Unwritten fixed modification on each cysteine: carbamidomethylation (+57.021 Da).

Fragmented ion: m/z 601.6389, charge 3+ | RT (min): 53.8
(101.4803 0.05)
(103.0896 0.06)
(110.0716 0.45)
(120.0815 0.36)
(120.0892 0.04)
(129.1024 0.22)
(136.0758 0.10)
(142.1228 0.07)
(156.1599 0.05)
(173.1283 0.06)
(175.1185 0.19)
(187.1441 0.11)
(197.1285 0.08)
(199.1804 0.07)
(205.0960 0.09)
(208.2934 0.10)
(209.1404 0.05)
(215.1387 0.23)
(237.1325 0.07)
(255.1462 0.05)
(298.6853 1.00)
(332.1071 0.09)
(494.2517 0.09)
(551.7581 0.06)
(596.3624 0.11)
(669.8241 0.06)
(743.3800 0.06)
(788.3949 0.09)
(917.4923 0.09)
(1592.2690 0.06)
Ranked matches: {"FGLFHVDFEDPARPR": "99%"}
Calculated mass: 1801.8900 Da; Bond coverage: 7 of 14
Peak identities:
110.0716 Imm-H
120.0815 Imm-F
175.1185 y1
205.0960 b2
209.1404 HV-CO internal
237.1325 HV internal
255.1462 y2-NH3
298.6853 y5²⁺
494.2517 y8²⁺
551.7581 y9²⁺
596.3624 y5
669.8241 y11²⁺
743.3800 y12²⁺

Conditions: Sampled organism(s): Homo sapiens. Peptides were generated by digestion with trypsin. Note that the instrument was Q Exactive HF.